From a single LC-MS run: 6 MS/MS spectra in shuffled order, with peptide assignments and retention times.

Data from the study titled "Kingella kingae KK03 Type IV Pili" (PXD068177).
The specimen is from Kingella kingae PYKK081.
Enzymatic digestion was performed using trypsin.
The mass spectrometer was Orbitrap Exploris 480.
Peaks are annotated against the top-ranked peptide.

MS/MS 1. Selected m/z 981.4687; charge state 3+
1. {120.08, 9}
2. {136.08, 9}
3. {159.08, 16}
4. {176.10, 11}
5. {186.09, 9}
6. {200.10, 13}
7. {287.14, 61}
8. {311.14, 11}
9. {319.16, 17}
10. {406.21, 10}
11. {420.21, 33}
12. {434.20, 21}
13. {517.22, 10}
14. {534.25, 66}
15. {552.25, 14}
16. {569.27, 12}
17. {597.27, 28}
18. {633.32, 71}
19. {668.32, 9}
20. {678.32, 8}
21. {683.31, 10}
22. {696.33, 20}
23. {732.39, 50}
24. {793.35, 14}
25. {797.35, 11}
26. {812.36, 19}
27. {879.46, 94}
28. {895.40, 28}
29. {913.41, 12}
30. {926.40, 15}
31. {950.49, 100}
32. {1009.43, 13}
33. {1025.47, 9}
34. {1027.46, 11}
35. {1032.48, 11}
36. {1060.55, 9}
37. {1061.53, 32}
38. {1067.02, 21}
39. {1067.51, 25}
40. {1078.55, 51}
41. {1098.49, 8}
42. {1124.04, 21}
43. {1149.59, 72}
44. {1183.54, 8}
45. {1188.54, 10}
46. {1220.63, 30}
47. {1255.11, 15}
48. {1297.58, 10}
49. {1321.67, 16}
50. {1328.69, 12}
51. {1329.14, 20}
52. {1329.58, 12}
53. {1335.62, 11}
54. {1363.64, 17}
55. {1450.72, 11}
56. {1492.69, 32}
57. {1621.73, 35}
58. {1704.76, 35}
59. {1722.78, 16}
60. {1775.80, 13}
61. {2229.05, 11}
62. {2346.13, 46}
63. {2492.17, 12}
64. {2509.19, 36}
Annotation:
| m/z | ion |
|---|---|
| 120.08 | imm. F |
| 136.08 | imm. Y |
| 159.08 | b2 |
| 186.09 | GQ internal |
| 200.10 | AQ internal |
| 287.14 | b3 |
| 311.14 | FY internal |
| 319.16 | y3 |
| 406.21 | a4 |
| 420.21 | y4 |
| 434.20 | b4 |
| 534.25 | y5 |
| 569.27 | a5 |
| 597.27 | b5 |
| 633.32 | y6 |
| 678.32 | b6-H2O |
| 683.31 | PDRNAE internal |
| 696.33 | b6 |
| 732.39 | y7 |
| 793.35 | b7-NH3 |
| 879.46 | y8 |
| 950.49 | y9 |
| 1032.48 | b19++ |
| 1060.55 | y10-H2O |
| 1061.53 | y10-NH3 |
| 1078.55 | y10 |
| 1124.04 | y21++ |
| 1149.59 | y11 |
| 1220.63 | y12 |
| 1255.11 | y23++ |
| 1321.67 | y13 |
| 1363.64 | b12 |
| 1450.72 | y14 |
| 1492.69 | b13 |
| 1621.73 | b14 |
| 1704.76 | b15-H2O |
| 1722.78 | b15 |
| 1775.80 | b16-H2O |
| 2229.05 | y21-H2O |
| 2346.13 | y22 |
| 2492.17 | y23-NH3 |
| 2509.19 | y23 |
Hits:
1. TGQFYVNPDRNAEETAAQAFVVNTGDK (confidence 99%)
RT: 78.0 min

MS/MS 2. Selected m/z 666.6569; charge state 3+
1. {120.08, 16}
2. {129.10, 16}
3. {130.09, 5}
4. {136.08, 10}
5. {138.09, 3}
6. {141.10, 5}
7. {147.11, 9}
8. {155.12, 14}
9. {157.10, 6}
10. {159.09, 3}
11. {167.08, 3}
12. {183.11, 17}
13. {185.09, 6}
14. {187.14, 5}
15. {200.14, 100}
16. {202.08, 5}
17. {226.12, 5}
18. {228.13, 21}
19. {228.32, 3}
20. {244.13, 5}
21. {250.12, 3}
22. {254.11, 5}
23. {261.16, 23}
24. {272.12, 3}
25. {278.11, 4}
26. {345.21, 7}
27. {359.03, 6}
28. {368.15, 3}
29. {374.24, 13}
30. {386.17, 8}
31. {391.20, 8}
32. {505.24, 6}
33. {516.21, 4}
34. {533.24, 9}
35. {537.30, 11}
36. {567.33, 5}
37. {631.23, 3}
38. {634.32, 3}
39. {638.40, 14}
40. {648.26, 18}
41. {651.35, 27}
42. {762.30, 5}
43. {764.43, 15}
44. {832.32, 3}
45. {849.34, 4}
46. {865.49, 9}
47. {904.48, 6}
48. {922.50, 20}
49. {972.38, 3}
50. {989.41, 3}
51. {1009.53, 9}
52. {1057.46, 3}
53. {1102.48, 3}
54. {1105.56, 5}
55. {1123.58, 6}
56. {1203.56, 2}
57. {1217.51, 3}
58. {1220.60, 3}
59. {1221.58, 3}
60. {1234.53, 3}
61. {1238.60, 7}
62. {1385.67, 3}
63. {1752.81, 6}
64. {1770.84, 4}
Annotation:
| m/z | ion |
|---|---|
| 120.08 | imm. F |
| 129.10 | y1-H2O |
| 130.09 | y1-NH3 |
| 136.08 | imm. Y |
| 147.11 | y1 |
| 157.10 | PS-CO internal |
| 167.08 | PS-H2O internal |
| 185.09 | PS internal |
| 200.14 | a2 |
| 202.08 | SN internal |
| 228.13 | b2 |
| 244.13 | y2-NH3 |
| 250.12 | NY-CO internal |
| 254.11 | PSS-H2O internal |
| 261.16 | y2 |
| 272.12 | PSS internal |
| 278.11 | NY internal |
| 374.24 | y3 |
| 386.17 | PSSN internal |
| 391.20 | INY internal |
| 533.24 | PSSNF internal |
| 537.30 | y4 |
| 634.32 | y5-NH3 |
| 648.26 | PSSNFD internal |
| 651.35 | y5 |
| 764.43 | y6 |
| 904.48 | y8-H2O |
| 922.50 | y8 |
| 1009.53 | y9 |
| 1105.56 | y10-H2O |
| 1123.58 | y10 |
| 1217.51 | b12-NH3 |
| 1220.60 | y11-H2O |
| 1221.58 | y11-NH3 |
| 1234.53 | b12 |
| 1238.60 | y11 |
| 1385.67 | y12 |
| 1752.81 | y16-H2O |
| 1770.84 | y16 |
Hits:
1. NLPSSNFDNSGTINYLNK (confidence 99%)
RT: 73.7 min

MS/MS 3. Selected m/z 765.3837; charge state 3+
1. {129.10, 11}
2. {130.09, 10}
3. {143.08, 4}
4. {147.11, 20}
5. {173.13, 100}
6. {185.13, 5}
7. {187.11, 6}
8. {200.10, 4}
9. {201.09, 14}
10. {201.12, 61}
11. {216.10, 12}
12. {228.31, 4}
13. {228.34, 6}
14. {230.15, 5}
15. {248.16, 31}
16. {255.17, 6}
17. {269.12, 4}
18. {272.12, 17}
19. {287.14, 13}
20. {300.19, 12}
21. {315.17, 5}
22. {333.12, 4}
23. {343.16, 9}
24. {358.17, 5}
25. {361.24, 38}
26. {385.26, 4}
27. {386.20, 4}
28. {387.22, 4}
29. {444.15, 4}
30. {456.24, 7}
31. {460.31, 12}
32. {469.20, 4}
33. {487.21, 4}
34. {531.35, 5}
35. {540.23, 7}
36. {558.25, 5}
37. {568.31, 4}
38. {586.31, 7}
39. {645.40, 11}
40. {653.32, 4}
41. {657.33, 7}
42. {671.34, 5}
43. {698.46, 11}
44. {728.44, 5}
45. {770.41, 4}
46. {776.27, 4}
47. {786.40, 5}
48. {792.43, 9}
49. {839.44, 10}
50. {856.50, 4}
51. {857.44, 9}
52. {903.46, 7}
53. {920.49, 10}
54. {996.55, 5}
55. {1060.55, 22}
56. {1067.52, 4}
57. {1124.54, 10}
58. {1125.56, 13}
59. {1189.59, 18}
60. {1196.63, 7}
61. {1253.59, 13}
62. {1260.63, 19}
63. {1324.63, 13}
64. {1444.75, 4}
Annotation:
| m/z | ion |
|---|---|
| 129.10 | y1-H2O |
| 130.09 | y1-NH3 |
| 143.08 | AA internal |
| 147.11 | y1 |
| 173.13 | a2 |
| 185.13 | AL internal |
| 187.11 | VS internal |
| 200.10 | QA internal |
| 201.09 | AE internal |
| 201.12 | b2 |
| 216.10 | SQ internal |
| 230.15 | y2-H2O |
| 248.16 | y2 |
| 269.12 | SQA-H2O internal |
| 272.12 | AAE internal |
| 287.14 | SQA internal |
| 300.19 | b3 |
| 315.17 | VSQ internal |
| 333.12 | GM[Oxidation]Q internal |
| 343.16 | AAEA internal |
| 358.17 | SQAA internal |
| 361.24 | y3 |
| 386.20 | VSQA internal |
| 387.22 | b4 |
| 460.31 | y4 |
| 531.35 | y5 |
| 568.31 | b6-H2O |
| 645.40 | y6 |
| 786.40 | b8 |
| 792.43 | y7 |
| 857.44 | b9 |
| 903.46 | y8-NH3 |
| 920.49 | y8 |
| 1060.55 | y10-CH4SO |
| 1067.52 | y9 |
| 1124.54 | y10 |
| 1189.59 | y11-CH4SO |
| 1253.59 | y11 |
| 1260.63 | y12-CH4SO |
| 1324.63 | y12 |
| 1444.75 | y14-CH4SO |
Hits:
1. SIVSQAAEALAEGM[Oxidation]QM[Oxidation]NAVLTK (confidence 99%)
RT: 86.4 min

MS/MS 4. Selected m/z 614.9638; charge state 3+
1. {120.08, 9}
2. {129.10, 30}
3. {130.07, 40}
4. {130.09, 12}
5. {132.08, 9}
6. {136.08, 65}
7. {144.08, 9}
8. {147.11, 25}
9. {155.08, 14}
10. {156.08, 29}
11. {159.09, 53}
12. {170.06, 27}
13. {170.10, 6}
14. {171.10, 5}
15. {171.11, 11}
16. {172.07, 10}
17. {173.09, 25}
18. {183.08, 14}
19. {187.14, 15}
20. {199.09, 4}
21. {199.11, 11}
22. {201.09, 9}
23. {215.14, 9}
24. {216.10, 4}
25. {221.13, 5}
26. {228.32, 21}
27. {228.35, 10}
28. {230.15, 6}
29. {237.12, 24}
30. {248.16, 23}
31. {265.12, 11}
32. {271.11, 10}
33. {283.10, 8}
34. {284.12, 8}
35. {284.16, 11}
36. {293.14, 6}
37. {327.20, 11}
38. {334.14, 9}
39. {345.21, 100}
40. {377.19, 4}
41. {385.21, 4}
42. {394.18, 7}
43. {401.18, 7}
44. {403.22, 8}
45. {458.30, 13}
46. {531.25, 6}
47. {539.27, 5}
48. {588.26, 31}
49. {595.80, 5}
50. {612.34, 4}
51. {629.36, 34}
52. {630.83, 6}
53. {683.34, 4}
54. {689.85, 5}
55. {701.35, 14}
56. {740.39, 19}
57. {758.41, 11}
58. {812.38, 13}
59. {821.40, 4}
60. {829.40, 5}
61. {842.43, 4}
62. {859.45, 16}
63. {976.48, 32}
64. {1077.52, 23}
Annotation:
| m/z | ion |
|---|---|
| 120.08 | imm. F |
| 136.08 | imm. Y |
| 156.08 | y1 |
| 173.09 | a2 |
| 183.08 | b2-H2O |
| 201.09 | b2 |
| 284.12 | b3-H2O |
| 293.14 | y2 |
| 377.19 | TFQ internal |
| 394.18 | y3 |
| 403.22 | STLT internal |
| 531.25 | y4 |
| 539.27 | y9++ |
| 588.26 | y5 |
| 595.80 | y10++ |
| 683.34 | y6-H2O |
| 689.85 | y12++ |
| 701.35 | y6 |
| 812.38 | y7-NH3 |
| 829.40 | y7 |
| 976.48 | y8 |
| 1077.52 | y9 |
Hits:
1. EATYSTLTFQIGHTHH (confidence 99%)
RT: 58.5 min

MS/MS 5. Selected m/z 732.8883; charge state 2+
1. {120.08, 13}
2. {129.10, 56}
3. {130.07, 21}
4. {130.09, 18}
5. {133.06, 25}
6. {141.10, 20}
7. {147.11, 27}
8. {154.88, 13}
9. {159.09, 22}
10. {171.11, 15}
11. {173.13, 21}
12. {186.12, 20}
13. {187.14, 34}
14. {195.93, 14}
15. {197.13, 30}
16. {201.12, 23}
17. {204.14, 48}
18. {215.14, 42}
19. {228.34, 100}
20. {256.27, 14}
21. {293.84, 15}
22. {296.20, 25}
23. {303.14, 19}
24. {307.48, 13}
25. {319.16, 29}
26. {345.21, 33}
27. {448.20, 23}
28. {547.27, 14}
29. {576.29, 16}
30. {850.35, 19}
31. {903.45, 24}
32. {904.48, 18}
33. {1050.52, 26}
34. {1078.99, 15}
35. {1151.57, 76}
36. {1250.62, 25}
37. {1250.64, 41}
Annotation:
| m/z | ion |
|---|---|
| 120.08 | imm. F |
| 129.10 | y1-H2O |
| 130.09 | y1-NH3 |
| 147.11 | y1 |
| 173.13 | TV-CO internal |
| 186.12 | y2-H2O |
| 187.14 | a2 |
| 197.13 | b2-H2O |
| 201.12 | TV internal |
| 204.14 | y2 |
| 215.14 | b2 |
| 296.20 | b3-H2O |
| 319.16 | y3 |
| 448.20 | y4 |
| 547.27 | y5 |
| 576.29 | y10++ |
| 903.45 | y8 |
| 1050.52 | y9 |
| 1151.57 | y10 |
| 1250.64 | y11 |
Hits:
1. ITVTFNNKVEDGK (confidence 99%)
RT: 48.3 min

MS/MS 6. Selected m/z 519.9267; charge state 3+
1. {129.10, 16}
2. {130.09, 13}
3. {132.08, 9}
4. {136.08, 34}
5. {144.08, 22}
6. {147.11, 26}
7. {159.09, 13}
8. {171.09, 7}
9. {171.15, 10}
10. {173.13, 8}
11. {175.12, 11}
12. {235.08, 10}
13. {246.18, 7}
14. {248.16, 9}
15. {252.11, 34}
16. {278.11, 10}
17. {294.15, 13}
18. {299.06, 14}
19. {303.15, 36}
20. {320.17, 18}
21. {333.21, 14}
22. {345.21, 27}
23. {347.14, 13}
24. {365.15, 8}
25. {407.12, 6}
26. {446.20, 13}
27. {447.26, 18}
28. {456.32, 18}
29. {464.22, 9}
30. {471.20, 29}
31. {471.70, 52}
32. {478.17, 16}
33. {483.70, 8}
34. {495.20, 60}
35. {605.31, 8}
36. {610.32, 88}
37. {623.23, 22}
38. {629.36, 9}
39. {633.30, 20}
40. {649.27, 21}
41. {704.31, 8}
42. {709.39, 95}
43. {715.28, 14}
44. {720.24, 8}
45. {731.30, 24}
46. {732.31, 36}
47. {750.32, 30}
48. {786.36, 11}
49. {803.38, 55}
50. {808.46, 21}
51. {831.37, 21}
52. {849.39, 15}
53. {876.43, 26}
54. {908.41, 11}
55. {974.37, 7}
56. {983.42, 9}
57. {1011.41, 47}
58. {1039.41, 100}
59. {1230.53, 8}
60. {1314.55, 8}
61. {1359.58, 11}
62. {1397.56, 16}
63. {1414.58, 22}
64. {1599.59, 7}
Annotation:
| m/z | ion |
|---|---|
| 129.10 | y1-H2O |
| 130.09 | y1-NH3 |
| 136.08 | imm. Y |
| 147.11 | y1 |
| 235.08 | b2-NH3 |
| 246.18 | y2 |
| 252.11 | b2 |
| 278.11 | YN internal |
| 333.21 | y3 |
| 347.14 | YNS-H2O internal |
| 365.15 | YNS internal |
| 447.26 | y4 |
| 464.22 | VYNS internal |
| 478.17 | b4-NH3 |
| 495.20 | b4 |
| 610.32 | y5 |
| 649.27 | b6 |
| 709.39 | y6 |
| 732.31 | b7-H2O |
| 750.32 | b7 |
| 808.46 | y7 |
| 831.37 | b8-H2O |
| 849.39 | b8 |
Hits:
1. NHNEPGTVVYNSVK (confidence 99%)
RT: 37.2 min